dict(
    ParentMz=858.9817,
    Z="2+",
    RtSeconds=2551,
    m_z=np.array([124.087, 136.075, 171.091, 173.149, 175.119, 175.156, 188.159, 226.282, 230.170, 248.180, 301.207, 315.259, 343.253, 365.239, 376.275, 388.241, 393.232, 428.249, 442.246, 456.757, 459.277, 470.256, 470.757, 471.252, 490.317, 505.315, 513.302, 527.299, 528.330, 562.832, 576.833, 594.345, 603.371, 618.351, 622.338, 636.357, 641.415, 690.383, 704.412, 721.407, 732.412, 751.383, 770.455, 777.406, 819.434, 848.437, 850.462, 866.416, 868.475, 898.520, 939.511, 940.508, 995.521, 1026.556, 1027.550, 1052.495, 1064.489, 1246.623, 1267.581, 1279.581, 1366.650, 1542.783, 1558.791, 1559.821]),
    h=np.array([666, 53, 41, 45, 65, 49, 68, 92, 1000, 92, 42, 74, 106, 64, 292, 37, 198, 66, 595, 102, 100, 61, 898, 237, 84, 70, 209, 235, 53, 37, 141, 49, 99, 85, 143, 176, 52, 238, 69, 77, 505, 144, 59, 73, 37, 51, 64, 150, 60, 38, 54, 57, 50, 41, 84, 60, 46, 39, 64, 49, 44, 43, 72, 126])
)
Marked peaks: 230.170 -> tag ion, 315.259 -> a1, 343.253 -> b1, 376.275 -> y1, 490.317 -> y2, 528.330 -> b3, 641.415 -> b4, 690.383 -> y4, 770.455 -> b5, 819.434 -> y5, 850.462 -> precursor-NH3 2+, 898.520 -> b6, 1027.550 -> b7, 1246.623 -> y9
Plausible peptides:
1) [TMT6plex]-LQGLEQEAENK[TMT6plex] 90%
Mods: a TMT 6/10/11-plex tag on the N-terminus and a TMT 6/10/11-plex tag on K11
Molecular formula: C68[13C]8H127N17[15N]2O25
Precursor mass error: +1.7 ppm
Share of listed intensity explained: 25%
Backbone bonds with an ion: 9 of 10
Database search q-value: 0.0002
From protein: Cingulin (CGN, Q9P2M7)
Protein positions: 943-953
Organism: Homo sapiens
Order taken from the database: A8-E9

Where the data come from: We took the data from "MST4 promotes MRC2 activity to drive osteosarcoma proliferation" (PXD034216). The origin of the sample is Homo sapiens. Experimental condition: strain: SaOS-2; material: osteosarcoma cells; tmt mix: MST4 overexpression and empty vector control, three replicates each. Proteolytic enzyme: trypsin. MS2 spectra: HCD, acquired on Orbitrap Fusion.